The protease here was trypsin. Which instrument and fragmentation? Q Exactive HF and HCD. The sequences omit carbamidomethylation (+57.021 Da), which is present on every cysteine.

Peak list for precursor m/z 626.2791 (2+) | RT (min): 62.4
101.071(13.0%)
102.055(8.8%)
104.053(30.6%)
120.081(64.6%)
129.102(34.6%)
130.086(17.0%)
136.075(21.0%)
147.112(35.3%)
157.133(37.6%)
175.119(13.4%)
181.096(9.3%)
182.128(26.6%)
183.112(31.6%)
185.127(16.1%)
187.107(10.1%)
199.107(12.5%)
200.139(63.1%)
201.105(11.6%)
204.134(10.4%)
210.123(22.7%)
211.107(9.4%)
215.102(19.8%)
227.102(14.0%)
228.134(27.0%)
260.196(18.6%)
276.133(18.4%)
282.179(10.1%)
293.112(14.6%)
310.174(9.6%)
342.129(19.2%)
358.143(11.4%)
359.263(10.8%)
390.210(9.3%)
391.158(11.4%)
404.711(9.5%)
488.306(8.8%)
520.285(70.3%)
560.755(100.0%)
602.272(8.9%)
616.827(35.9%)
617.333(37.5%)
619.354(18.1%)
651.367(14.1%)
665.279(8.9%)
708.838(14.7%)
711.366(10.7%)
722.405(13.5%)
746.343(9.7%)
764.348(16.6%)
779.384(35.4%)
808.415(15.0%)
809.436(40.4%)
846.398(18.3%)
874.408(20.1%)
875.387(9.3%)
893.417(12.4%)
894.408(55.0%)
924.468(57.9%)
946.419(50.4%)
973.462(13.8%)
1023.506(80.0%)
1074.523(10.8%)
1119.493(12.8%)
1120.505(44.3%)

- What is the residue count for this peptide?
  Its length is 10 residues.

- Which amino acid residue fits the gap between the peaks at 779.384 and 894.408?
  gap=115.024; residue=aspartate (D); residue mass=115.027

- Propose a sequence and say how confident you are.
  MPEDCVPTFR
Confidence: 99%

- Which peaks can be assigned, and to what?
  {"imm. E": 102.06, "imm. M": 104.05, "imm. F": 120.08, "y1": 175.12, "a2": 201.11, "int(PED)": 342.13, "b3": 358.14, "y4": 520.29, "y9^2": 560.76, "y5": 619.35, "y6": 779.38, "y7": 894.41, "y9": 1120.51}
Probable second peptide in the scan: QVVDSAYEVIK, 2+, precursor 625.83. Ions: y1 147.11, b2 228.13, y2 260.20, y3 359.26, y4 488.31, y5 651.37, y6 722.41, y7 809.44, y8 924.47